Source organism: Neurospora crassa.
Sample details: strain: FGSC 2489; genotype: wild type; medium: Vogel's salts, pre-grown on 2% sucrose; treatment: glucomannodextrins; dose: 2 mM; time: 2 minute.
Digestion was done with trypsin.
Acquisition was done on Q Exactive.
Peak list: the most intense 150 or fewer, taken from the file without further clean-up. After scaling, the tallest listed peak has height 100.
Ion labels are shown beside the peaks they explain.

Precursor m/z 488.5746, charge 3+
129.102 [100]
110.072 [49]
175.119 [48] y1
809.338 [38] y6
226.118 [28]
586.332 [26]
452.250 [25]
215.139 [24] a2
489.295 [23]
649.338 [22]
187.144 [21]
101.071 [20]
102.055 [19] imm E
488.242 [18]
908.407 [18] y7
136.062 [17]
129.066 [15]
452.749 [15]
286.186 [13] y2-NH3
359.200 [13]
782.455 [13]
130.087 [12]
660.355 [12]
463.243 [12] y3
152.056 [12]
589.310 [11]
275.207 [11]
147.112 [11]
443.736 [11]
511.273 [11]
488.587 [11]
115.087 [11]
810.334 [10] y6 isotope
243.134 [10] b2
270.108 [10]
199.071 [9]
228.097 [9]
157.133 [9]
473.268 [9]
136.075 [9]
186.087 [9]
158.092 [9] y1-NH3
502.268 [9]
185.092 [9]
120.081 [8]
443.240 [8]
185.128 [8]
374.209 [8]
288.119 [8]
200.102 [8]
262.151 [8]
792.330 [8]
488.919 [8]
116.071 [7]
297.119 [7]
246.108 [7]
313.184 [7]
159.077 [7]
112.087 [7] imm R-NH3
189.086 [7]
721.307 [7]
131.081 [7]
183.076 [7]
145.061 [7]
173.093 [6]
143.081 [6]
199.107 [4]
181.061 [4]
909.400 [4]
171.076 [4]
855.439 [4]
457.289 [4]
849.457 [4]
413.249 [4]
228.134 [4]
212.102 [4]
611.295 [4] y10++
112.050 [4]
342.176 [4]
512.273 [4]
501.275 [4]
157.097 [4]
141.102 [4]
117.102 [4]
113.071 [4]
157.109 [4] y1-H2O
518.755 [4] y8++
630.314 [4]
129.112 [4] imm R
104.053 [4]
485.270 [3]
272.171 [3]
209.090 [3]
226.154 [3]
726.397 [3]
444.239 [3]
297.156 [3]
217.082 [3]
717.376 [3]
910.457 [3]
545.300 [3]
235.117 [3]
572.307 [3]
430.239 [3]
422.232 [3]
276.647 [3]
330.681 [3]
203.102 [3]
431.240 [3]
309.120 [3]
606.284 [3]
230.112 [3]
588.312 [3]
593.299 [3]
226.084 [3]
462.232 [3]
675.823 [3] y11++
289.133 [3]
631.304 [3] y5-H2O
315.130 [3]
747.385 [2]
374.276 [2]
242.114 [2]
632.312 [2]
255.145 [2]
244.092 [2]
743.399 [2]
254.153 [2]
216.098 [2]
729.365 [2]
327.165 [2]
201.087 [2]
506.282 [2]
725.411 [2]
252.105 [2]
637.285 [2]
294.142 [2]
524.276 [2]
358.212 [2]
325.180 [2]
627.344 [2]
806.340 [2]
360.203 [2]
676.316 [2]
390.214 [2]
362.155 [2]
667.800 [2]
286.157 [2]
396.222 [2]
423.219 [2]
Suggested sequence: LEANKVC(+57.02)ADC(+57.02)KR - very strong
PTMs: carbamidomethylation on C7 and carbamidomethylation on C10 | Calculated monoisotopic mass: 1462.7021 Da | Matched intensity: 19% | Cleavages seen: 7 of 11 | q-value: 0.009 | Protein: Stromal membrane-associated protein (NCU03890, Q7RZD7) | Residues: 26-37 | Stretches of unproven order: A3-N4, C7-D9, C10-K11